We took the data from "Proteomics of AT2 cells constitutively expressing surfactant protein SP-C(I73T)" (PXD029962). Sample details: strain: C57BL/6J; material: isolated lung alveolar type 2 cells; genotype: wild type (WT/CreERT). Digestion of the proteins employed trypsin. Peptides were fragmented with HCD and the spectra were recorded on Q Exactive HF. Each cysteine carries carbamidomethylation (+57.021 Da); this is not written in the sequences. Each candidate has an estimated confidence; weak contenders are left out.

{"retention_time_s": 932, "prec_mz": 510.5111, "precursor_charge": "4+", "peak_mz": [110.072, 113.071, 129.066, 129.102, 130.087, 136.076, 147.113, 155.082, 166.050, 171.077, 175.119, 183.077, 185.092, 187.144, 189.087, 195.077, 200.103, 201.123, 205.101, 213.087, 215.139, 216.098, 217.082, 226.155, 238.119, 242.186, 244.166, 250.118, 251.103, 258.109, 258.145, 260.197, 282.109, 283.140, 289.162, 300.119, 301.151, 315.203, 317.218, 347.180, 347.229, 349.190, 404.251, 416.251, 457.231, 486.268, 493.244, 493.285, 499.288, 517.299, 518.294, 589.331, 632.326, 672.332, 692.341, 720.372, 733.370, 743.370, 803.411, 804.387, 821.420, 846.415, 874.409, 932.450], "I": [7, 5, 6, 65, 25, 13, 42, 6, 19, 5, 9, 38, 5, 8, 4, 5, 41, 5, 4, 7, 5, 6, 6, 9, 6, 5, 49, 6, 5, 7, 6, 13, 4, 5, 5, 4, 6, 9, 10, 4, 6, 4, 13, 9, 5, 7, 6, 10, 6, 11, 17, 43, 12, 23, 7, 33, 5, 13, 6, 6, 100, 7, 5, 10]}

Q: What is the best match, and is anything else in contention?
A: KLQEMSSKTDSATDTTAPK
Assignment confidence: probable
Other contenders: none close

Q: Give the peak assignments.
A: 129.102 (y1-H2O), 130.087 (y1-NH3), 147.113 (y1), 226.155 (y2-H2O), 242.186 (b2), 244.166 (y2), 315.203 (y3), 416.251 (y4), 499.288 (b4), 517.299 (y5), 632.326 (y6), 733.370 (y7), 804.387 (b7), 874.409 (y9-NH3)

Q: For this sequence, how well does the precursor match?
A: By calculation the m/z is 510.5045, which means an error of +13.0 ppm.

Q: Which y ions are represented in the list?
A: y1, y2, y3, y4, y5, y6 and y7.